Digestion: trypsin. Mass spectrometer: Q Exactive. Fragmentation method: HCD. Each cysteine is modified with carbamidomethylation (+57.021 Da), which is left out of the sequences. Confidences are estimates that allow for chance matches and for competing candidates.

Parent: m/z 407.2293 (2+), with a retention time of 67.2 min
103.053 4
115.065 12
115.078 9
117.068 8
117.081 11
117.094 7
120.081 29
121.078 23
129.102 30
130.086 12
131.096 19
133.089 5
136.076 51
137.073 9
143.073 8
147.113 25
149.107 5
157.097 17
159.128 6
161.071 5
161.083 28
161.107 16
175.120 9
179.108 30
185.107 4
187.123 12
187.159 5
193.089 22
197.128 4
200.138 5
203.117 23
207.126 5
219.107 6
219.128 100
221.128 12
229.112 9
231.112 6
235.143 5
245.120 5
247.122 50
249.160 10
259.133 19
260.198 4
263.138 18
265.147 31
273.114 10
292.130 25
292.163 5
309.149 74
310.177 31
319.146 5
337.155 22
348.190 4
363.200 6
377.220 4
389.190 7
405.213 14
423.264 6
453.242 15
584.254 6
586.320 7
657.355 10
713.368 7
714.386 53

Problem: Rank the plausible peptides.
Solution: VGAYIYK
Posterior probability: 0.99

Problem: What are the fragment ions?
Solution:
m/z 129.10: a2
m/z 130.09: y1-NH3
m/z 136.08: imm Y
m/z 147.11: y1
m/z 157.10: b2
m/z 200.14: a3
m/z 292.13: internal GAY
m/z 310.18: y2
m/z 348.19: internal AYI
m/z 405.21: internal GAYI
m/z 423.26: y3
m/z 586.32: y4
m/z 657.36: y5
m/z 714.39: y6